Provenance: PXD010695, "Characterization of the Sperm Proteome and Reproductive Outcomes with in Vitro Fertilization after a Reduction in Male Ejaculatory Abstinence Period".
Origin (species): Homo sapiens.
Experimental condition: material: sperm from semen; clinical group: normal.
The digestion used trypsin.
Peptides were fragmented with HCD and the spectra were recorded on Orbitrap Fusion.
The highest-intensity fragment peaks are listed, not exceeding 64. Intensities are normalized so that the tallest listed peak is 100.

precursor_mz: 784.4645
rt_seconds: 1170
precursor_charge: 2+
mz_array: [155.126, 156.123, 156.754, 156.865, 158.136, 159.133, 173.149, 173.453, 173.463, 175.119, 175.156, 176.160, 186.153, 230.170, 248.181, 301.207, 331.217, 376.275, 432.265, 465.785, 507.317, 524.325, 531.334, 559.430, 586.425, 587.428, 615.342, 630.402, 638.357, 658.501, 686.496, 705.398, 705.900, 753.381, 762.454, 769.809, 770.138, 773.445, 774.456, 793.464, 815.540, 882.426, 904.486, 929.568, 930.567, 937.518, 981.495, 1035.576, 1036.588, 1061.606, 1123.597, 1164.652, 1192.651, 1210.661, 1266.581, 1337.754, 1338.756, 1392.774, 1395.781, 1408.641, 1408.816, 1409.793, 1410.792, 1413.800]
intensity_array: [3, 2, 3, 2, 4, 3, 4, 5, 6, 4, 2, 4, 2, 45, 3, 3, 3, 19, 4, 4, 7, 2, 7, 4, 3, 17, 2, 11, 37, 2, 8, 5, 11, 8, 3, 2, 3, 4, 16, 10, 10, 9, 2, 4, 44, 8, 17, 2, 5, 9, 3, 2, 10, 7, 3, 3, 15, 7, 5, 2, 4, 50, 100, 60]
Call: [+229.1629]-K[+229.1629]VEDMMK[+229.1629] (confidence 99%)
Modifications: a TMT 6/10/11-plex tag on the N-terminus, a TMT 6/10/11-plex tag on K1 and a TMT 6/10/11-plex tag on K7
Theoretical neutral mass: 1566.9082 Da
Mass error: +4.0 ppm
Explained intensity: 38%
Bond coverage: 6 of 6
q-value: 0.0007
Protein's organism: Homo sapiens
Residues the ladder does not order: none
Matched peaks: 230.170 (tag ion), 376.275 (y1), 465.785 (b4^2), 507.317 (y2), 559.430 (a1), 587.428 (b1), 638.357 (y3), 658.501 (a2), 686.496 (b2), 753.381 (y4), 815.540 (b3), 882.426 (y5), 930.567 (b4), 981.495 (y6), 1061.606 (b5), 1164.652 (a6), 1192.651 (b6)